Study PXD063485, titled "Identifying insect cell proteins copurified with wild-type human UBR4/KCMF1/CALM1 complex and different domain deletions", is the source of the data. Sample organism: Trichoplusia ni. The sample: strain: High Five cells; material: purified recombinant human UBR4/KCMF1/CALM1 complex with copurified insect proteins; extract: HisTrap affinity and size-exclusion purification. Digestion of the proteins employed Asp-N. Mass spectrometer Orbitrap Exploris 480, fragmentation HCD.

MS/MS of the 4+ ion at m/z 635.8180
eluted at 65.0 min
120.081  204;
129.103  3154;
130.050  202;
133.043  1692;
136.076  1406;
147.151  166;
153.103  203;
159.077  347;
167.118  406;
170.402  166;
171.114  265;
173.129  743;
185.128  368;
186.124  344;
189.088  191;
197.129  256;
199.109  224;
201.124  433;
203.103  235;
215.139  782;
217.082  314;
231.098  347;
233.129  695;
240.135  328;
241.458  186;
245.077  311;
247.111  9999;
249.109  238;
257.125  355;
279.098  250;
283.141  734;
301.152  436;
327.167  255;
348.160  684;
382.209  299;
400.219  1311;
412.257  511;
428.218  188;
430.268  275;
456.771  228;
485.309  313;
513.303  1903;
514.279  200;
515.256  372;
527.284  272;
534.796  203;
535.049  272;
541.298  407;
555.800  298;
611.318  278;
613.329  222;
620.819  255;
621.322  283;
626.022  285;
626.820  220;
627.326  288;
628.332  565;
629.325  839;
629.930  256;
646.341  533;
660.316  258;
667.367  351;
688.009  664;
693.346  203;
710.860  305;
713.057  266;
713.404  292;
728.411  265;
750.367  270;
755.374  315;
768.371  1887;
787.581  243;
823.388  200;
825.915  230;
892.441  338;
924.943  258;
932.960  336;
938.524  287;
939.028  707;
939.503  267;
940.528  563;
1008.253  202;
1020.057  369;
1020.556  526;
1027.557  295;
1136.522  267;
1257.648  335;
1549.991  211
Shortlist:
  DGKVIKNNASTEYDLSEKSITPM	firm
Modifications: none | Chemical formula: C108H178N28O40S | Precursor mass error: -1.8 ppm | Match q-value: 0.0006 | Source protein: 60S ribosomal protein L3 (LOC113506956, A0A7E5WYP5) | Protein positions: 295-317 | Species: Trichoplusia ni | Specificity: one end was not made by the enzyme
Peak identities: immonium Y 136.076; int(AS) 159.077; int(TP-CO) 171.114; int(LS-CO) 173.129; int(GK) 186.124; int(ST) 189.088; int(IT-H2O) 197.129; int(TP) 199.109; int(LS) 201.124; int(TE-CO) 203.103; int(IT) 215.139; int(SE) 217.082; int(TE) 231.098; y2 247.111; int(YD) 279.098; b3-H2O 283.141; b3 301.152; y3 348.160; b4-H2O 382.209; b4 400.219; int(KSIT) 430.268; a5 485.309; b5 513.303; b10(2+) 514.279; b11-H2O(2+) 555.800; b12-NH3(2+) 620.819; b12-NH3(2+) iso1 621.322; b12(2+) 629.325; b13(2+) 710.860; b14(2+) 768.371; y8 892.441; b17(2+) 932.960; b9 940.528; b10 1027.557; b12 1257.648